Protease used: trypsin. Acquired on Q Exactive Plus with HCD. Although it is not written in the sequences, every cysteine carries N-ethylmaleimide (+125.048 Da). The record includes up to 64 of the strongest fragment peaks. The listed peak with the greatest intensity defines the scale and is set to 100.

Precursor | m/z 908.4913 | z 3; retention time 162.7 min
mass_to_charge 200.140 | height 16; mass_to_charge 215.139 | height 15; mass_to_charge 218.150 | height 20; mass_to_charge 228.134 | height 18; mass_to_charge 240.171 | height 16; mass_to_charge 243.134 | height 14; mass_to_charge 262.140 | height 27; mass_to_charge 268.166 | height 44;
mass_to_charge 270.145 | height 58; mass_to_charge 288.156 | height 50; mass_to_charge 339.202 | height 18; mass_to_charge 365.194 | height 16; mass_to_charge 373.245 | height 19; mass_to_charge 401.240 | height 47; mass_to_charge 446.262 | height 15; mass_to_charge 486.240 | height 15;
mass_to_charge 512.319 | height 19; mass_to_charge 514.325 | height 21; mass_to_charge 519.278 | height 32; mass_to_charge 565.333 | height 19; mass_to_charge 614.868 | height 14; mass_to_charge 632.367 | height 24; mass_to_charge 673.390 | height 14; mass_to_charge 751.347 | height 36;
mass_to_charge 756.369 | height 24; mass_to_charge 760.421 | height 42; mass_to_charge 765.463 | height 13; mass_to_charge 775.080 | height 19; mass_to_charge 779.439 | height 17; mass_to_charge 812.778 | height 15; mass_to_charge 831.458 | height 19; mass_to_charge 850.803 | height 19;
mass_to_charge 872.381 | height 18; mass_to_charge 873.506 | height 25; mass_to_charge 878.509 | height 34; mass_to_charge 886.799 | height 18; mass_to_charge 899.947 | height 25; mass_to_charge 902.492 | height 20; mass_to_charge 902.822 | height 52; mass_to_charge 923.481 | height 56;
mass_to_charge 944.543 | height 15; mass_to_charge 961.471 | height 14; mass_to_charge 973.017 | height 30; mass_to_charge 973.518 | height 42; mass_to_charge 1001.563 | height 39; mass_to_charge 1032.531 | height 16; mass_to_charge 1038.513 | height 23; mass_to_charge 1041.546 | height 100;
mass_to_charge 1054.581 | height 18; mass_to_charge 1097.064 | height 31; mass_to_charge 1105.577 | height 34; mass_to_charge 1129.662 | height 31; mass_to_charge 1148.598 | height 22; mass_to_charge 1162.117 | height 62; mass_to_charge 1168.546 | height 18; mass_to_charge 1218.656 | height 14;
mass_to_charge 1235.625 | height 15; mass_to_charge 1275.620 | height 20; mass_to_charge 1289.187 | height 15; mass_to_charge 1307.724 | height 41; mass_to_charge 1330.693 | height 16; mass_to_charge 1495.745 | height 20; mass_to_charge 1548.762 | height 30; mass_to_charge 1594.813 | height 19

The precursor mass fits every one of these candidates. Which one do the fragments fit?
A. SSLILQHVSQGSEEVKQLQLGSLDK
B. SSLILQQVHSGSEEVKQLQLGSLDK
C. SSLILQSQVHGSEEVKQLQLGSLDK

Select A (SSLILQHVSQGSEEVKQLQLGSLDK).

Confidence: 99%
Ion assignments: 262.140 = y2, 519.278 = y5, 632.367 = y6, 760.421 = y7, 873.506 = y8, 1001.563 = y9, 1129.662 = y10, 565.333 = y10(2+), 614.868 = y11(2+), 923.481 = y17(2+), 973.017 = y18(2+), 1041.546 = y19(2+), 1105.577 = y20(2+), 1162.117 = y21(2+), 1218.656 = y22(2+), 812.778 = y22(3+), 288.156 = b3, 401.240 = b4, 514.325 = b5, 779.439 = b7, 878.509 = b8, 1495.745 = b14, 1594.813 = b15, 1289.187 = b24(2+), 1097.064 = y20-NH3(2+), 270.145 = b3-H2O, 973.518 = b18-H2O(2+), 373.245 = a4, 902.492 = parent-H2O(3+), 902.822 = parent-NH3(3+), 365.194 = QHV internal